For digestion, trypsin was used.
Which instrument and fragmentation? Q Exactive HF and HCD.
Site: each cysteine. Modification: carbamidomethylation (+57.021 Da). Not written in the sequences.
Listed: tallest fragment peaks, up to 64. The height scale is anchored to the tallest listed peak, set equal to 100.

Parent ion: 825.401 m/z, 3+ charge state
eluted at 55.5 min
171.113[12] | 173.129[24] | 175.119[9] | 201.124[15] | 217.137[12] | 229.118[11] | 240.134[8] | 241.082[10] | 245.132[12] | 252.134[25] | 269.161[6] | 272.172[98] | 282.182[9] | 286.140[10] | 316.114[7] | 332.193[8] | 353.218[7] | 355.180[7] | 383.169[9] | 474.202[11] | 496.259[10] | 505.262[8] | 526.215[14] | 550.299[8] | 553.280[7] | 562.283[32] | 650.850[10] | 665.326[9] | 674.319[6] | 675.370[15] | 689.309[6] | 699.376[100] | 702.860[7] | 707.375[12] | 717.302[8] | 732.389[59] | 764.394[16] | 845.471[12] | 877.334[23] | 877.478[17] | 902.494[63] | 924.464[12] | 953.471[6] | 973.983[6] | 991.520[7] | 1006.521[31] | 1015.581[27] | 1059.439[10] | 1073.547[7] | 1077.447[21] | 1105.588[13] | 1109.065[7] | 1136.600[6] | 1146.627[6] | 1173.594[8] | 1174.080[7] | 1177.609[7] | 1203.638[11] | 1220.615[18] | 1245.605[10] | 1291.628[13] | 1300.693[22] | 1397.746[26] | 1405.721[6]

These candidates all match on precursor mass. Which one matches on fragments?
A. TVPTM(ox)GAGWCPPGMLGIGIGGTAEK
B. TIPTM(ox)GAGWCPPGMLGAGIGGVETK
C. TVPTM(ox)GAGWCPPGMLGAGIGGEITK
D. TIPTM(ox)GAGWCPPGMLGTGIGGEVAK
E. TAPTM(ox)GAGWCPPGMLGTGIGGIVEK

The answer is A.

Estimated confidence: almost certain
Labelled peaks: int. LG 171.113, a2 173.129, b2 201.124, int. ML-CO 217.137, int. ML 245.132, int. PPG 252.134, int. PTM(ox)GA 474.202, int. PPGML 496.259, y5 505.262, int. PPGMLG 553.280, y6 562.283, y14(2+) 650.850, b7 674.319, y7 675.370, y15(2+) 699.376, y8 732.389, y9 845.471, y10 902.494, y11 1015.581, b10-H2O 1059.439, b10 1077.447, y12 1146.627, y13 1203.638, y14 1300.693, y15 1397.746
Looks chimeric with: EEGLDVEIVDFAGGAK (2+), giving b3 316.114, y4 332.193, y6 550.299, y7 665.326, y8 764.394, y9 877.478, y10 1006.521, y11 1105.588, y12 1220.615